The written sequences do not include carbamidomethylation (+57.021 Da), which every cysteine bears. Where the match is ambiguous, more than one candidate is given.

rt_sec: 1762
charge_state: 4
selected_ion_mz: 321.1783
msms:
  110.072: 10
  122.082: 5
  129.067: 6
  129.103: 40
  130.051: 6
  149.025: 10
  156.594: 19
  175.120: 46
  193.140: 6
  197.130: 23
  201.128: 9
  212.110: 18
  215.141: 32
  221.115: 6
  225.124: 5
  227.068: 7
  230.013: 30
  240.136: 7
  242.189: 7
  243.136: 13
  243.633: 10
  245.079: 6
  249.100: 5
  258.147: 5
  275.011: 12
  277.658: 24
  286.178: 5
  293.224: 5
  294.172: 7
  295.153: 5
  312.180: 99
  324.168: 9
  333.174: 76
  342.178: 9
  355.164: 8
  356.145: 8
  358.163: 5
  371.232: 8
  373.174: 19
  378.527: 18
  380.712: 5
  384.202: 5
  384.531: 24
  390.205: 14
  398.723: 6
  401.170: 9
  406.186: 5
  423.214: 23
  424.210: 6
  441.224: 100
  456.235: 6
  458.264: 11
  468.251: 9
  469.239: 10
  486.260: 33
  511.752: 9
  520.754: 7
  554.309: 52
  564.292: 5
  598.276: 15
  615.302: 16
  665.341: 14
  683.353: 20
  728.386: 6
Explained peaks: y1 at 175.120 | y2 at 312.180 | y2(2+) at 156.594 | y3 at 441.224 | y3(2+) at 221.115 | y4 at 554.309 | y4(2+) at 277.658 | y5 at 683.353 | y5(2+) at 342.178 | y6(2+) at 398.723 | y7(2+) at 456.235 | y8(2+) at 520.754 | y9(3+) at 390.205 | b2 at 242.189 | b3 at 371.232 | b4 at 486.260 | b4(2+) at 243.633 | b6 at 728.386 | y2-H2O at 294.172 | y2-NH3 at 295.153 | y3-H2O at 423.214 | y3-H2O(2+) at 212.110 | y5-H2O at 665.341 | y5-H2O(2+) at 333.174 | y8-H2O(2+) at 511.752 | b4-H2O at 468.251 | a4 at 458.264 | internal-LE-CO at 215.141 | internal-LE-H2O at 225.124 | internal-ED-H2O at 227.068 | internal-KE-H2O at 240.136 | internal-LE at 243.136 | internal-ED at 245.079 | internal-KE at 258.147 | internal-KED-H2O at 355.164 | internal-EDL at 358.163 | internal-KED at 373.174 | imm H at 110.072
Candidates:
  LKEDLEIEHR - 0.99
Mods: none
Chemical formula: C55H92N16O19
Explained intensity: 72%
Bonds covered: 9 of 9
Neutral mass: 1280.684 Da

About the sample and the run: Origin (species): Homo sapiens. The enzyme used for digestion was trypsin. The technique used to fragment the peptides was HCD.